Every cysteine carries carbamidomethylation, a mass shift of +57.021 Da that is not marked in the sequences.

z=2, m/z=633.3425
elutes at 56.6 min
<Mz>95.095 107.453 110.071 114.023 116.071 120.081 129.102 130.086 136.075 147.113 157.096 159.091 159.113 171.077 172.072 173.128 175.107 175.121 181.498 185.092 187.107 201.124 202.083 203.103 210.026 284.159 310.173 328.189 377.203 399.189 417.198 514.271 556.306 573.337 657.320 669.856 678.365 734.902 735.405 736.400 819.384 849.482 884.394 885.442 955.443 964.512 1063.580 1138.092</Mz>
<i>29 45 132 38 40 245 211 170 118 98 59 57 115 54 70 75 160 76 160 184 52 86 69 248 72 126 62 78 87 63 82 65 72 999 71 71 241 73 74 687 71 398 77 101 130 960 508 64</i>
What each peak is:
- Y immonium, 136.08
- int TV-CO, 173.13
- a2, 175.11
- y1, 175.12
- b2-H2O, 185.09
- int TV, 201.12
- b2, 203.10
- b3-H2O, 284.16
- int VDL, 328.19
- b4-H2O, 399.19
- b4, 417.20
- y5-NH3, 556.31
- y5, 573.34
- y6, 736.40
- y7, 849.48
- y8, 964.51
- y9, 1063.58
Best match: TTVDLYPVTTR
How sure: 99%
Other contenders: nothing close
Molecular formula: C56H92N14O19
Monoisotopic mass: 1264.6663 Da
Precursor mass error: +3.3 ppm
Explained intensity: 63%
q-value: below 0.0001

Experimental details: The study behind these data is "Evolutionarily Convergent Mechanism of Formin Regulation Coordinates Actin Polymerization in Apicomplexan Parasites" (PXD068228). Taxonomy: Toxoplasma gondii ME49. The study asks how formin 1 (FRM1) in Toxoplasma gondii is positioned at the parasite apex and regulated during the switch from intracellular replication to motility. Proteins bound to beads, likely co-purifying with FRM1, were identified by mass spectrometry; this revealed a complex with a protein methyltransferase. Conditions of this sample: strain: ME49; extract: in-gel tryptic digest. Digestion of the proteins employed trypsin. Analysis was carried out on Orbitrap Eclipse.